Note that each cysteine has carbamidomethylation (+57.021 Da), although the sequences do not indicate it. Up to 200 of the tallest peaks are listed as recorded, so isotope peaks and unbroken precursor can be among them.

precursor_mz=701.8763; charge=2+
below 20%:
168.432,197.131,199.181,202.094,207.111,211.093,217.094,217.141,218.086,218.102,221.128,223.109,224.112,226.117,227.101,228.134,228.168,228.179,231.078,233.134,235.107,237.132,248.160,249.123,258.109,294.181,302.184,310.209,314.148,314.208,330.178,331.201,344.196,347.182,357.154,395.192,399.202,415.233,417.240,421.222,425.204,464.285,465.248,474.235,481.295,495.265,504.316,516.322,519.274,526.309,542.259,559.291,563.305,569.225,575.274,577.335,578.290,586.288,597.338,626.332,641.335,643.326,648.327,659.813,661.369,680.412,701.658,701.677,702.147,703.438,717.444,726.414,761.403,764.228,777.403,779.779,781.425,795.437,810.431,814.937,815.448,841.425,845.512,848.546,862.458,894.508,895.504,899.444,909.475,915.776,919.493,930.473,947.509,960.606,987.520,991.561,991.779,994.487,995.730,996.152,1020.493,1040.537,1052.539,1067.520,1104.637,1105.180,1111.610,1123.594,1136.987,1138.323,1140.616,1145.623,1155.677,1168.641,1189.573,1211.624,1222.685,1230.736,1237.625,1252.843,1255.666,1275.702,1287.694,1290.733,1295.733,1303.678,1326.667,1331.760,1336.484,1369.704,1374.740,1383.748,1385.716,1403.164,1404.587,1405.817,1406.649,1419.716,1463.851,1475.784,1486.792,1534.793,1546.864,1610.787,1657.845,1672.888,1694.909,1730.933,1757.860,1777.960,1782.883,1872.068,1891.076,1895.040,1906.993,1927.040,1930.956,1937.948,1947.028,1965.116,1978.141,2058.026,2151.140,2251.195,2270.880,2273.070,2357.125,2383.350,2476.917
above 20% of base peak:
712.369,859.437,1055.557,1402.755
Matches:
1. FSLPVFAFVM[+15.9949]TK (0.99)
PTMs: oxidation on M10; Formula: C69H103N13O16S; Monoisotopic mass: 1401.7366 Da; Precursor error: +1.0 ppm; Share of listed intensity explained: 45%; Bonds covered: 8 of 11; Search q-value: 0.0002; Protein's organism: Mus musculus; Neutral mass: 1401.738 Da; Order not fixed by the main ion series: P4-V5, F8-V9, T11-K12
Marked peaks:
y9	1055.557
y7	859.437
y6	712.369
y9-CH4SO	991.561
y10	1168.641
y7-CH4SO	795.437
y5	641.335
int(PVFAFV)	661.369
y5-CH4SO	577.335
int(PVF)	344.196
int(PVFA)	415.233
y3	395.192
b3-H2O	330.178
y10-CH4SO	1104.637
y8-CH4SO	894.508
b2	235.107
y9-H2O++	519.274
y7-H2O	841.425
y11	1255.666
int(VFAF)	465.248
a2	207.111
y2	248.160
b2-H2O	217.094

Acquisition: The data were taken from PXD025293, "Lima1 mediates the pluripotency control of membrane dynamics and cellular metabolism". The material is from Mus musculus. Sample details: treatment: proximity-dependent biotinylation of Lima1 interactors; extract: anti-biotin antibody enrichment of biotinylated peptides. The proteins had been digested by trypsin. The peptides were measured on timsTOF Pro. Peaks come from MaxQuant's processed lists, in which most multiply charged fragments are given as 1+.